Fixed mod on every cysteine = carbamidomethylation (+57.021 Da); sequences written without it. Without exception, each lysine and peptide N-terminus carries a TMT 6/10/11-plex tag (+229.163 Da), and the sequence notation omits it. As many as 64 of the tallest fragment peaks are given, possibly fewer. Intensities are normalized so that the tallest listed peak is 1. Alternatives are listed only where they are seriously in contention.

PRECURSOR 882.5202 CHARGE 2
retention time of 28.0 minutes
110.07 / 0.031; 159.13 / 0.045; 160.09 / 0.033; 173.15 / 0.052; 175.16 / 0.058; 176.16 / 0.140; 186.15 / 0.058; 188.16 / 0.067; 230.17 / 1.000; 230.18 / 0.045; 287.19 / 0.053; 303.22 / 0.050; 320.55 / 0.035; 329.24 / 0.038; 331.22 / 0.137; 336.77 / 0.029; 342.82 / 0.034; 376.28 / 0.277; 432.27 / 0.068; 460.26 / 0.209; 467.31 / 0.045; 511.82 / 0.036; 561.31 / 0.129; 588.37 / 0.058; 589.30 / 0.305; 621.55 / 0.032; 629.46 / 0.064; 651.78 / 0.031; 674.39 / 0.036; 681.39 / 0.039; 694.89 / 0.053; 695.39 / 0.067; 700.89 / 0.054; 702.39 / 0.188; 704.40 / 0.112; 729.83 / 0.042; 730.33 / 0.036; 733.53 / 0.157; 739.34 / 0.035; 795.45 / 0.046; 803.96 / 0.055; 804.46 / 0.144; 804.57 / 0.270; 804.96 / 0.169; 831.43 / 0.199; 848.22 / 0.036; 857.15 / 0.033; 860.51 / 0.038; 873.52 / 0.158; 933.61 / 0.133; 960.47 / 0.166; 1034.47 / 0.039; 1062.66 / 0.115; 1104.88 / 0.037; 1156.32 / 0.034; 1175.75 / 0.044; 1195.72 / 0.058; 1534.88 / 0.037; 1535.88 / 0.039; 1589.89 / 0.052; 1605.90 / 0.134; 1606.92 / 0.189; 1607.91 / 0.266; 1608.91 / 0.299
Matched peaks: 230.17 cleaved tag | 589.30 b3 | 376.28 y1 | 804.57 y3 | 460.26 b2 | 831.43 b5 | 702.39 b4 | 960.47 b6 | 873.52 precursor-H2O++ | 733.53 y2 | 331.22 b1 | 933.61 y4 | 561.31 a3 | 1062.66 y5 | 432.27 a2 | 695.39 b8++ 13C | 588.37 y6++ | 694.89 b8++ | 303.22 a1 | 467.31 y4++ | 1175.75 y6 | 674.39 a4
Possible sequences: {"TEELEEAKK": "99%"}
Mods: only the fixed ones
Molecular formula: C69[13C]12H137N14[15N]3O25
Backbone bonds with an ion: 8 of 8
Observed mass: 1763.026 Da

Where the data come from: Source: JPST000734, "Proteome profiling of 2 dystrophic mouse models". The sample was obtained from Mus musculus. The protease used was trypsin. Peptides were fragmented with HCD and the spectra were recorded on Q Exactive.